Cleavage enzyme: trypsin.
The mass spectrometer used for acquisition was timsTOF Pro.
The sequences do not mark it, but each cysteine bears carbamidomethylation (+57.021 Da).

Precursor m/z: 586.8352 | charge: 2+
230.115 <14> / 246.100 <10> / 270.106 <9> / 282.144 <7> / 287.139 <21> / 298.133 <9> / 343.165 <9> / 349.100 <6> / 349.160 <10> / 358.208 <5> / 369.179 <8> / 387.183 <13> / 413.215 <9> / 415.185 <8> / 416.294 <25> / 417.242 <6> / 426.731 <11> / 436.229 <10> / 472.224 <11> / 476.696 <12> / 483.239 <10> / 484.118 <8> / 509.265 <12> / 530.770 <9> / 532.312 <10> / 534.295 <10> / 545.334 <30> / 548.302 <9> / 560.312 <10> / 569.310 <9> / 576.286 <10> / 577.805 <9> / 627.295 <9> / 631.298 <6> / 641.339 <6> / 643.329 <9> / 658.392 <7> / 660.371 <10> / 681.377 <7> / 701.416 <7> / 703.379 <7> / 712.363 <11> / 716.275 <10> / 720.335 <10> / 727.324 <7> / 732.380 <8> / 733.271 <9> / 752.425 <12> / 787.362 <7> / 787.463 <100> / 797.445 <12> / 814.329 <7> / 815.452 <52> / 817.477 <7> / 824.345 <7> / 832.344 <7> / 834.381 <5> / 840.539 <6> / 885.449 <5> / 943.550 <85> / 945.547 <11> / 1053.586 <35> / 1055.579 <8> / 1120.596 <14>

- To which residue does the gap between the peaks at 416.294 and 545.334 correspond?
  With a residue mass of 129.043, glutamate (E) matches the gap of 129.040.

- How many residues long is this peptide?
  Residue count: 10.

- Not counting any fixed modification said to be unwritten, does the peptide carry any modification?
  No, none to report.

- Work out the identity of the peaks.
  b2 at 230.115; b3-17 at 270.106; b3 at 287.139; b4-17 at 369.179; y3 at 416.294; y4 at 545.334; y6 at 787.463; y8 at 943.550; y9-18 at 1053.586

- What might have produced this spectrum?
  TQGVELEIRK - secure

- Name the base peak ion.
  m/z 787.463 is labelled y6, which refers to the last 6 residues (ELEIRK), charge 1+.

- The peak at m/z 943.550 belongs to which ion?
  m/z 943.550, ion y8, the last 8 residues (GVELEIRK), charge 1+.

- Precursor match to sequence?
  The error is -0.2 ppm relative to the theoretical m/z of 586.8353.

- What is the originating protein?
  Outer membrane lipoprotein SlyB (slyB, P0A906), residues 109 to 118.